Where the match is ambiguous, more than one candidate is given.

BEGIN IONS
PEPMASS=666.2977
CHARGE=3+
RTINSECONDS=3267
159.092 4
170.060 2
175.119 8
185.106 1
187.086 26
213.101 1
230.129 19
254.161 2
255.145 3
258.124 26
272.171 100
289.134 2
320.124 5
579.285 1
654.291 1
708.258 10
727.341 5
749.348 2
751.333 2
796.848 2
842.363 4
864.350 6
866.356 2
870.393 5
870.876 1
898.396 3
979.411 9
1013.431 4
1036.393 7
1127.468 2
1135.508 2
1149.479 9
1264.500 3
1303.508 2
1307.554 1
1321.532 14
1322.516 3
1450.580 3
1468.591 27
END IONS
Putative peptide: AWFGDLGDGVHDGGPEDPR
Certainty: 98%
Close rivals: none close
Formula: C87H121N25O30; Theoretical neutral mass: 1995.8711 Da; Precursor error: +0.1 ppm; Backbone bonds with an ion: 9 of 18; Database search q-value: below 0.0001; Organism: Sordaria macrospora; Measured neutral mass: 1995.871 Da; Order not shown by the fragments: A1-W2, G4-L6, G7-D8, G9-V10, G13-D17
Fragment assignments:
159.092	immonium W
175.119	y1
230.129	a2
254.161	y2-H2O
255.145	y2-NH3
258.124	b2
272.171	y2
320.124	FGD internal
654.291	y13^2
727.341	y7
796.848	y16^2
842.363	y8
870.393	y17^2
979.411	y9
1135.508	y11
1307.554	y13

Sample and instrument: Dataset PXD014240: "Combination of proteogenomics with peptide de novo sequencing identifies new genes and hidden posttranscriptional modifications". Sampled organism(s): Sordaria macrospora. Protease: trypsin.